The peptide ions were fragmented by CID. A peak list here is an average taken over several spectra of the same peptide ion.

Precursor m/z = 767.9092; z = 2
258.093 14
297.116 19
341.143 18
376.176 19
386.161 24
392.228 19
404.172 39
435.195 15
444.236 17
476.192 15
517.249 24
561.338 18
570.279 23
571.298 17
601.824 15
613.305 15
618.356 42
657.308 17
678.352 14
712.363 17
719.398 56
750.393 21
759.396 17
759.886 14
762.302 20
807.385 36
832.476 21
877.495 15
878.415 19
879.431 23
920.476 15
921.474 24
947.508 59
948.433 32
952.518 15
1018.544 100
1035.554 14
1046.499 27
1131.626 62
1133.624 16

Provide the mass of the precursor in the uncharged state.
Using (m/z − 1.00728) × 2, the mass is 1533.804 Da.

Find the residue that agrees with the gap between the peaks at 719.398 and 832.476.
The peaks are 113.078 apart, matching leucine or isoleucine (L/I) with residue mass 113.084.

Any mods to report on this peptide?
No, none.

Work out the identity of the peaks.
ion	m/z
a5	376.18
b5-H2O	386.16
b5	404.17
b6	517.25
y5	561.34
b7-H2O	570.28
y12^2	601.82
y6	618.36
y7	719.40
parent-NH3^2	759.40
parent-NH3^2 13C	759.89
y8	832.48
y9	947.51
y10	1018.54
y11	1131.63

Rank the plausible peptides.
SGSTALADLTGGLPFK
Probability correct: 0.99

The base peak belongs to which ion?
Peak m/z 1018.544 -> y10: the last 10 residues (ADLTGGLPFK), charge 1+.

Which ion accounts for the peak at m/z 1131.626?
m/z 1131.626: y11, the last 11 residues (LADLTGGLPFK), charge 1+.